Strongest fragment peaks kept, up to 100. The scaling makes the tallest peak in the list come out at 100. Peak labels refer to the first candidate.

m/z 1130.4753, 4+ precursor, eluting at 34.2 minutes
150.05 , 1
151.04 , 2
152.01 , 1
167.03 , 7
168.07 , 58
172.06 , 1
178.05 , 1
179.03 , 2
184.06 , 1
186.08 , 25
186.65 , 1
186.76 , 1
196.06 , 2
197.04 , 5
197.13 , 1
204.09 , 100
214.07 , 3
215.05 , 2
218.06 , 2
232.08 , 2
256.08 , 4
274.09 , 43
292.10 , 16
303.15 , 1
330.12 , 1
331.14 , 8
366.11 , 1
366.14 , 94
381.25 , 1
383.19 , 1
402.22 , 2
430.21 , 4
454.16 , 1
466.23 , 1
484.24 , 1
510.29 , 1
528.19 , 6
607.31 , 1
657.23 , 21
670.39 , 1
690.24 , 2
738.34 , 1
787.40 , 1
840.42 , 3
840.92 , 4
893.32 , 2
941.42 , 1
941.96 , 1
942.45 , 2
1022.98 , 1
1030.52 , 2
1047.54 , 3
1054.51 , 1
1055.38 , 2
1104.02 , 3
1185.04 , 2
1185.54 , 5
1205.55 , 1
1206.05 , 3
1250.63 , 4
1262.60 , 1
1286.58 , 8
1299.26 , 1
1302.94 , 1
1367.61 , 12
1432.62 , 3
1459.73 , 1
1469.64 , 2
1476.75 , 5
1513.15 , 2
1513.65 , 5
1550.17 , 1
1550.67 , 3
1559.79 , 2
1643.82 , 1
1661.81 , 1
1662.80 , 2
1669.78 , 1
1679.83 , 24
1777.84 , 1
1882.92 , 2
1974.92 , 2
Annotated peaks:
y6	738.34
y9	1047.54
b2	218.06
b3	331.14
b4	430.21
y9-17	1030.52
a3	303.15
a4	402.22
ox HexNAc-2H2O	168.07
ox HexNAc-H2O	186.08
ox HexNAc	204.09
ox HexHexNAc	366.14
ox Hex2HexNAc	528.19
Y1^2	840.42
Y2^2	941.96
Y3^2	1022.98
Y4^2	1104.02
Y5^2	1185.04
Y0	1476.75
Y1	1679.83
Y2	1882.92
internal-VP	197.13
internal-PVLA	381.25
internal-PVLAE	510.29
Y1^2 isotope	840.92
Y5^2 isotope	1185.54
Likeliest peptide: C[Carbamidomethyl]GLVPVLAENYNK carrying about 3042 Da of N-glycan of unsettled composition
Chance of being right: 0.90
Observed mass: 4517.872 Da

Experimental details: Conditions of this sample: material: plasma. Enzyme used for proteolysis: trypsin. How were the ions fragmented? By HCD.